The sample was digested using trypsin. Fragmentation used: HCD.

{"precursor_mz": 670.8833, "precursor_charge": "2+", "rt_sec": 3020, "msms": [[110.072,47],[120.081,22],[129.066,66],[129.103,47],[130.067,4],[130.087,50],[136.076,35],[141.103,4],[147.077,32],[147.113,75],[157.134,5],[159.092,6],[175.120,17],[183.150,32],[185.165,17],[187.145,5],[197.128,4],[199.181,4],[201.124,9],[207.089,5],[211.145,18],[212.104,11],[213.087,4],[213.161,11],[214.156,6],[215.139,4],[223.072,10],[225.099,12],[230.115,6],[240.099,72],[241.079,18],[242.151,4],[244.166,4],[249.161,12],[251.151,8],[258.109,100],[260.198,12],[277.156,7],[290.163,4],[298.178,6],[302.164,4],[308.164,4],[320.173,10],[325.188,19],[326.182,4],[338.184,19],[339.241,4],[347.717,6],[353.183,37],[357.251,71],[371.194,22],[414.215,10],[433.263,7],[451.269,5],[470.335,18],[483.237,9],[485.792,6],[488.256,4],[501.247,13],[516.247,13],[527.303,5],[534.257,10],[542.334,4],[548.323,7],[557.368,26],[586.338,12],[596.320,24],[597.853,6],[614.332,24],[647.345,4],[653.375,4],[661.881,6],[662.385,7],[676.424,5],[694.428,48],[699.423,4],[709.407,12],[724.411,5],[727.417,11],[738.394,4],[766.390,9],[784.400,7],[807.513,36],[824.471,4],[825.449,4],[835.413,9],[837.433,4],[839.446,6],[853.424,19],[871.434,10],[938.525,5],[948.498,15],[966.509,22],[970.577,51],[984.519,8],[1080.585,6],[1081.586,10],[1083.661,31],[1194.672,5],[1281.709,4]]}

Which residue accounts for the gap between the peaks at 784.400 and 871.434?
Here the gap is 87.034, a match for serine (S) with its residue mass of 87.032.

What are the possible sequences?
EQIYLHSLPIK (confidence 99%)

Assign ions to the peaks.
147.113 = y1, 260.198 = y2, 357.251 = y3, 470.335 = y4, 557.368 = y5, 694.428 = y6, 347.717 = y6++, 807.513 = y7, 970.577 = y8, 485.792 = y8++, 1083.661 = y9, 542.334 = y9++, 258.109 = b2, 371.194 = b3, 534.257 = b4, 647.345 = b5, 784.400 = b6, 871.434 = b7, 984.519 = b8, 129.103 = y1-H2O, 130.087 = y1-NH3, 339.241 = y3-H2O, 676.424 = y6-H2O, 597.853 = y10-NH3++, 240.099 = b2-H2O, 353.183 = b3-H2O, 516.247 = b4-H2O, 766.390 = b6-H2O, 853.424 = b7-H2O, 966.509 = b8-H2O, 230.115 = a2, 661.881 = precursor-H2O++, 183.150 = LP-CO internal, 201.124 = SL internal, 207.089 = HS-H2O internal, 211.145 = LP internal, 214.156 = QI-CO internal, 225.099 = HS internal, 242.151 = QI internal, 249.161 = IY-CO internal, 251.151 = LH internal, 277.156 = IY internal, 298.178 = SLP internal, 320.173 = LHS-H2O internal, 338.184 = LHS internal, 414.215 = YLH internal, 451.269 = LHSL internal, 501.247 = YLHS internal, 527.303 = IYLH internal, 110.072 = imm(H), 136.076 = imm(Y), 662.385 = precursor-H2O++ isotope

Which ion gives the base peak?
The ion b2 gives the peak at m/z 258.109; it corresponds to the first 2 residues (EQ), charge 1+.